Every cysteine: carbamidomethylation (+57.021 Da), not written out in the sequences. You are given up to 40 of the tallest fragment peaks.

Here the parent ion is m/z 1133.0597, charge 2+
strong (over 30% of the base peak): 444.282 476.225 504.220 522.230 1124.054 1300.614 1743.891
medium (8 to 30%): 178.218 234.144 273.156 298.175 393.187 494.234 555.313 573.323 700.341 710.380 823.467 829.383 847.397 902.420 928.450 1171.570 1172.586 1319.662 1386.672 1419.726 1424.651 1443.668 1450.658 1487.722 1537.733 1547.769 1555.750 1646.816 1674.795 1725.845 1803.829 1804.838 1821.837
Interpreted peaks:
234.144: y2
444.282: y4
573.323: y5
710.380: y6
823.467: y7
1172.586: y10
1319.662: y11
1547.769: y13
1743.891: y15
522.230: b5
847.397: b8
1555.750: b14
1821.837: b16
555.313: y5-H2O
504.220: b5-H2O
700.341: b7-H2O
829.383: b8-H2O
928.450: b9-H2O
1424.651: b13-H2O
1537.733: b14-H2O
1674.795: b15-H2O
1803.829: b16-H2O
902.420: b16-H2O 2+
494.234: a5
1124.054: parent-H2O 2+
298.175: int(PLS)
393.187: int(PSAH)
1804.838: b16-H2O iso1
Candidates, best first:
1) EPSAHPVEVFSFDLHEPLSK (99%)
Calculated monoisotopic mass: 2264.1113 Da | Mass error: -2.9 ppm | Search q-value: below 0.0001 | Source protein: Endosomal/lysosomal proton channel TMEM175 (TMEM175, Q9BSA9) | Position in protein: 239-258

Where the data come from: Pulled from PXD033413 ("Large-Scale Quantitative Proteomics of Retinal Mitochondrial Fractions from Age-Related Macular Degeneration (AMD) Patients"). Sample: Homo sapiens. Proteins were digested with trypsin. Data were collected on Orbitrap Fusion Lumos.